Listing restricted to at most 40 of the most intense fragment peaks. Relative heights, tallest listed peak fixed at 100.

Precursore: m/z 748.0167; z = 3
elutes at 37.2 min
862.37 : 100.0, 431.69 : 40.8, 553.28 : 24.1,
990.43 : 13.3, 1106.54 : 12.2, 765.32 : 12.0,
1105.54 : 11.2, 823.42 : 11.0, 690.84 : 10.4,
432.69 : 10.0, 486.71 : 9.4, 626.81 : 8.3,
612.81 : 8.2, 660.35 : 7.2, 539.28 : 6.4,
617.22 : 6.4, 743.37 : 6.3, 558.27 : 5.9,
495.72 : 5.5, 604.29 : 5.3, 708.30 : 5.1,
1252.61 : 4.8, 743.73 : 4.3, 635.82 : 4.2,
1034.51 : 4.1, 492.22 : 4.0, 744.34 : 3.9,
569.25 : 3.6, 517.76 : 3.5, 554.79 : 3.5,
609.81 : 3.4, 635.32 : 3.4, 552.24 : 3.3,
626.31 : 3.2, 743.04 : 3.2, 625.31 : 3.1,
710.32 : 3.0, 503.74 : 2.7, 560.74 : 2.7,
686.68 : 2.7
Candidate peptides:
1. VFYHLYPNAFQPGSEMDAR (99%)
Mods: none | Chemical formula: C103H144N26O29S | Explained intensity: 80% | Backbone bonds with an ion: 9 of 18 | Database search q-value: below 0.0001 | Residues the ladder does not order: V1-L5, P7-N8, S14-E15, M16-R19
Fragment ions: y_8++ = 431.69; y_9-H2O++ = 486.71; y_4 = 492.22; y_9++ = 495.72; b_8++ = 517.76; b_9++ = 553.28; int. PNAFQ = 558.27; y_10-NH3++ = 560.74; y_10++ = 569.25; int. PGSEMD = 617.22; b_10++ = 626.81; b_5 = 660.35; b_11++ = 690.84; y_6 = 708.30; y_13++ = 710.32; y_7 = 765.32; b_6 = 823.42; y_8 = 862.37; y_9 = 990.43; b_8 = 1034.51; b_9 = 1105.54; b_9 isotope = 1106.54; b_10 = 1252.61

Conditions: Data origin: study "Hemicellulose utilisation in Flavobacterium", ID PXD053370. The sample was obtained from Flavobacterium sp. F52. Conditions of this sample: material: whole cells; medium: minimal A medium with glucose. Peptides were generated by digestion with trypsin. The peptides were measured on Orbitrap Fusion.